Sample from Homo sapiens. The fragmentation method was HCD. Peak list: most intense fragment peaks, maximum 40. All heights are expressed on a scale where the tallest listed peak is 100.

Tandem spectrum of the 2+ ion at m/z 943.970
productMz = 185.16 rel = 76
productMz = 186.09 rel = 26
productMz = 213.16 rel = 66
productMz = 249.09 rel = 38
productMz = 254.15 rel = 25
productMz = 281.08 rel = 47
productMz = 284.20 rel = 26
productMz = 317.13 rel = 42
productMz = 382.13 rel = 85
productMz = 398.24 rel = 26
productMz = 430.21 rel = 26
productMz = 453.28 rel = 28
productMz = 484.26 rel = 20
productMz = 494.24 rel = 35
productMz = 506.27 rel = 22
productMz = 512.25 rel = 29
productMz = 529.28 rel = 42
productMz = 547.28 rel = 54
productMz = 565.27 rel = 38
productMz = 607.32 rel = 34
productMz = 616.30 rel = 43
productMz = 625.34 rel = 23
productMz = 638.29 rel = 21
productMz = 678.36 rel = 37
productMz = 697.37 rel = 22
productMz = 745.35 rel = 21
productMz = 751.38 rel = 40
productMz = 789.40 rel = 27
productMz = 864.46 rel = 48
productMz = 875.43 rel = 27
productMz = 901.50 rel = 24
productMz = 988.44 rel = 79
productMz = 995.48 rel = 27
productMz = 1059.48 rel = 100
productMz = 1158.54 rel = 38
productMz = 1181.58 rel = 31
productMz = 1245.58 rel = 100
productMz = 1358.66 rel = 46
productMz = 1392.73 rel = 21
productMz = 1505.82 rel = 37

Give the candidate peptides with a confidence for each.
LVANMLSVAGADHIITM[+15.9949]D - 99%

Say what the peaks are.
a2 (185.16); internal AN (186.09); b2 (213.16); internal TM[+15.9949] (249.09); y2 (281.08); b3 (284.20); internal ANM (317.13); y3 (382.13); b4 (398.24); internal ANML (430.21); b5-NH3 (512.25); b5 (529.28); b6-NH3 (625.34); y6 (745.35); y9 (988.44); y10-CH4SO (995.48); y10 (1059.48); y11 (1158.54); y12-CH4SO (1181.58); y12 (1245.58); y13 (1358.66); b14 (1392.73); b15 (1505.82)

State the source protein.
Ribose-phosphate pyrophosphokinase 1 (PRPS1, P60891), residues 111 to 128 (not unique: other genes encoding it, 1).

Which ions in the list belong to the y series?
y2, y3, y6, y9, y10, y11, y12 and y13.

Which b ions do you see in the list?
b2, b3, b4, b5, b14 and b15.